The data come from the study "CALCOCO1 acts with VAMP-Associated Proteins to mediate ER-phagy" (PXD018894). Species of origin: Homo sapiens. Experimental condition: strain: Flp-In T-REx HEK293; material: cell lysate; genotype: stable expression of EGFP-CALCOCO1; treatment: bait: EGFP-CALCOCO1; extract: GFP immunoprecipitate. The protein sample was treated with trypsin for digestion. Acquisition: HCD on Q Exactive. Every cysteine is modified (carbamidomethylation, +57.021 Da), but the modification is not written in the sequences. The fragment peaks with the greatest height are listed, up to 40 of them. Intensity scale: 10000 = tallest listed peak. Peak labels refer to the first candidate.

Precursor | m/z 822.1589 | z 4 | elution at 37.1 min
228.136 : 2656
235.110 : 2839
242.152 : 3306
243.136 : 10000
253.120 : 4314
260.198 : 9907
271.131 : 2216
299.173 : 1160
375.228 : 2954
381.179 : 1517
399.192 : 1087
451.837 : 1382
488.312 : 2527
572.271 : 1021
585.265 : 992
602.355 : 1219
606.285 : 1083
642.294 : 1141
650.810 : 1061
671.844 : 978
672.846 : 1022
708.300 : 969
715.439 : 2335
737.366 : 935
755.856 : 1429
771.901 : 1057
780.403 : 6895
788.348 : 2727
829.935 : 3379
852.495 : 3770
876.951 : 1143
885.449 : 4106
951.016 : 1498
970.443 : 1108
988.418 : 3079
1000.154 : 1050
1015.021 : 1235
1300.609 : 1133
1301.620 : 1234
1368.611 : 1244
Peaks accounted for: 260.198 y2, 375.228 y3, 488.312 y4, 602.355 y5, 715.439 y6, 852.495 y7, 780.403 y13++, 829.935 y14++, 1015.021 y17++, 271.131 b2, 399.192 b3, 585.265 b5, 970.443 b8, 671.844 y11-H2O++, 771.901 y13-NH3++, 885.449 y15-NH3++, 253.120 b2-H2O, 381.179 b3-H2O, 1368.611 b12-H2O, 243.136 a2, 228.136 internal VQ, 242.152 internal LQ, 299.173 internal VQA
Best candidate: [+42.0106]-EVQADKEQSEAELQVAQQENHHLNLDLK 35%
Measured neutral mass: 3284.606 Da